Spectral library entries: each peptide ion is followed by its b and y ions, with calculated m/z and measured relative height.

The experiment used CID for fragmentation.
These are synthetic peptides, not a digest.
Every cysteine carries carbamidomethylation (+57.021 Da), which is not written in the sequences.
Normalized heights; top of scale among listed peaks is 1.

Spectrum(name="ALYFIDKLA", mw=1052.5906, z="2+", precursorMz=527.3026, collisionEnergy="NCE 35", mzs=[185.13,203.14,331.23,348.19,353.71,426.24,435.24,446.26,482.78,491.78,495.26,559.34,608.34,706.41,723.37,851.47,869.48,964.55], intensities=[0.10,0.04,0.05,0.14,0.01,0.15,0.32,0.12,1.00,0.09,0.15,0.17,0.14,0.32,0.06,0.55,0.31,0.46], annotation=["b2","y2","y3","b3","y6^2","b7^2","y7^2","y4","b8^2","y8^2","b4","y5","b5","y6","b6","b7","y7","b8"])

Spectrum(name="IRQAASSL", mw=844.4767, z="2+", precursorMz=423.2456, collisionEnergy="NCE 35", mzs=[132.10,219.13,270.19,270.67,306.17,314.18,357.70,366.70,377.20,398.25,448.24,469.29,540.33,576.30,627.36,714.39,732.40], intensities=[0.21,0.59,0.27,0.07,0.45,0.02,0.57,0.13,0.17,0.04,0.03,0.31,1.00,0.16,0.91,0.84,0.05], annotation=["y1","y2","b2","b5^2","y3","b6^2","b7^2","y7^2","y4","b3","y5","b4","b5","y6","b6","b7","y7"])

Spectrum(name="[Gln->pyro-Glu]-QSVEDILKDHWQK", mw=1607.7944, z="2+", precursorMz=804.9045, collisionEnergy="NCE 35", mzs=[275.17,298.14,421.22,427.18,461.25,477.76,506.25,534.30,542.21,574.78,591.82,598.31,655.29,656.34,667.82,705.87,713.34,731.85,749.39,768.38,841.43,896.47,954.52,1011.50,1067.60,1148.56,1182.63,1311.67,1334.64,1462.70], intensities=[0.06,0.15,0.05,0.19,0.29,0.07,0.02,0.42,1.00,0.15,0.33,0.80,0.40,0.22,0.17,0.07,0.63,0.60,0.13,0.15,0.65,0.02,0.73,0.81,0.21,0.47,0.10,0.02,0.32,0.09], annotation=["y2","b3","y6^2","b4","y3","y7^2","b9^2","y8^2","b5","b10^2","y9^2","y4","b6","y10^2","b11^2","y11^2","y5","b12^2","y12^2","b7","y6","b8","y7","b9","y8","b10","y9","y10","b11","b12"])

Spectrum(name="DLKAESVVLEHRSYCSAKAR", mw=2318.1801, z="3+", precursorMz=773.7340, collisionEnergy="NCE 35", mzs=[357.21,428.25,549.78,557.29,618.31,644.33,682.83,689.38,692.35,732.89,739.37,743.39,788.90,814.43,838.44,842.46,855.41,881.95,937.96,942.45,946.48,973.48,981.99,1037.52,1046.04,1084.59], intensities=[0.01,0.04,0.02,0.03,0.25,0.02,0.08,0.02,0.09,0.02,0.09,0.06,0.16,0.01,0.11,0.01,0.01,0.34,0.06,0.03,0.51,0.06,1.00,0.02,0.13,0.02], annotation=["b3","b4","y9^2","b5","y10^2","b6","y11^2","b12^2","y6","b13^2","y12^2","b7","y13^2","b14^2","y14^2","b8","y7","y15^2","b16^2","y8","y16^2","b17^2","y17^2","b18^2","y18^2","b10"])

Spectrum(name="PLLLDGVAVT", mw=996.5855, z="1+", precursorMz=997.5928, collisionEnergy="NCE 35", mzs=[324.23,437.31,552.34,609.36,674.37,708.43,779.47,787.46,878.53], intensities=[0.04,0.05,0.35,0.04,0.02,0.28,0.61,0.01,1.00], annotation=["b3","b4","b5","b6","y7","b7","b8","y8","b9"])

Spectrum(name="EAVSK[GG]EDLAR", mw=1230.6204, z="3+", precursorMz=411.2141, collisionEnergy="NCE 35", mzs=[175.12,180.12,201.09,237.64,246.16,302.16,359.24,379.69,387.19,423.23,437.20,466.74,474.27,493.74,516.28,551.80,603.31], intensities=[0.10,0.06,0.05,0.25,0.68,0.23,0.80,0.01,0.03,0.44,0.01,0.70,1.00,0.02,0.23,0.02,0.40], annotation=["y1","y3^2","b2","y4^2","y2","y5^2","y3","b6^2","b4","y6^2","b7^2","y7^2","y4","b8^2","y8^2","y9^2","y5"])

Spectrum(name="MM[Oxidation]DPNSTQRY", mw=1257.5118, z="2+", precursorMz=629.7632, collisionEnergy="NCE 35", mzs=[279.08,338.18,394.11,433.21,466.24,491.16,539.23,564.24,567.29,605.21,654.32,692.24,768.36,793.29,865.42,921.34,980.44,1127.48], intensities=[0.21,0.15,0.45,0.05,0.17,0.11,0.55,0.18,0.17,0.08,0.12,0.09,0.06,0.08,1.00,0.08,0.91,0.03], annotation=["b2","y2","b3","y7^2","y3","b4","b9^2","y9^2","y4","b5","y5","b6","y6","b7","y7","b8","y8","y9"])

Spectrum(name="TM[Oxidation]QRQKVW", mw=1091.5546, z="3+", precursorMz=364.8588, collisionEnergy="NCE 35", mzs=[205.10,249.09,267.13,304.17,331.16,358.71,395.21,422.74,444.74,496.26], intensities=[0.05,0.03,0.02,0.01,0.02,1.00,0.02,0.37,0.10,0.13], annotation=["y1","b2","b4^2","y2","b5^2","y5^2","b6^2","y6^2","b7^2","y7^2"])

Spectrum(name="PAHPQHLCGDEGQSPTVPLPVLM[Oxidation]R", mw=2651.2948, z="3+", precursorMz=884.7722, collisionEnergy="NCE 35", mzs=[306.16,421.25,435.24,470.79,471.22,531.27,557.25,569.84,613.35,621.77,631.36,650.28,668.33,705.89,714.31,744.44,757.83,770.41,781.41,806.35,827.93,841.50,856.44,856.88,906.41,936.45,940.56,941.44,954.94,993.00,998.46,1011.48,1041.61,1060.00,1061.52,1109.54,1113.49,1125.55,1138.67,1166.08,1174.08,1225.70,1239.60,1242.53,1299.55,1410.78,1427.61,1514.64], intensities=[0.01,0.03,0.02,0.01,0.01,0.01,0.05,0.10,0.04,0.04,0.18,0.04,0.04,0.04,0.35,0.04,0.72,0.04,0.05,0.05,0.02,1.00,0.05,0.20,0.97,0.02,0.08,0.07,0.02,0.02,0.02,0.24,0.04,0.02,0.02,0.07,0.06,0.02,0.40,0.03,0.03,0.12,0.05,0.03,0.02,0.02,0.05,0.05], annotation=["b3","y7^2","y3","y8^2","b8^2","b5","b10^2","y10^2","y11^2","b11^2","y5","b12^2","b6","y13^2","b13^2","y6","b14^2","y14^2","b7","b15^2","y15^2","y7","y16^2","b16^2","b17^2","y17^2","y8","b8","b18^2","y18^2","b9","b19^2","y9","b20^2","y19^2","b21^2","b10","y20^2","y10","b22^2","y21^2","y11","b23^2","b11","b12","y13","b13","b14"])